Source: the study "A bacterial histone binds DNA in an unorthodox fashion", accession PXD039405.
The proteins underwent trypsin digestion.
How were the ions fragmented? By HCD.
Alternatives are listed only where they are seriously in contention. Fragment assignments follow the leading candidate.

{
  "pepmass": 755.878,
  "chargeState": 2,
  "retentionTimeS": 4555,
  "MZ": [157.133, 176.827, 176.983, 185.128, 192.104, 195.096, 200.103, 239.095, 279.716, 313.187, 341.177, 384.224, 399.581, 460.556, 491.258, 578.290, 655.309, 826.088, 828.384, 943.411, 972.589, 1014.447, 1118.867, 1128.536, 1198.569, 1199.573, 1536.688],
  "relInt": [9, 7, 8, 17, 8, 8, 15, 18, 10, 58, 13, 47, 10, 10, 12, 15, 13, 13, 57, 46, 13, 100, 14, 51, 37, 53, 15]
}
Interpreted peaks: {"y4": 491.258, "y5": 578.290, "y7": 828.384, "y8": 943.411, "y9": 1014.447, "y11": 1198.569, "b2": 185.128, "b3": 313.187, "b4": 384.224, "y12-NH3^2": 655.309, "a2": 157.133, "internal QA": 200.103, "y11 13C": 1199.573}
Shortlist:
- ALQAIADSYSSTQR [0.99]
Formula: C63H103N19O24; Explained intensity: 71%; Bond coverage: 8 of 13; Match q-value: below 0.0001; Protein match: Poxvirus G6 (Bd3605, Q6MHE4); Residues: 196-209; Protein's organism: Bdellovibrio bacteriovorus; Precursor neutral mass: 1509.741 Da; Residues whose order the peaks leave open: A1-L2, S8-Y9, S11-R14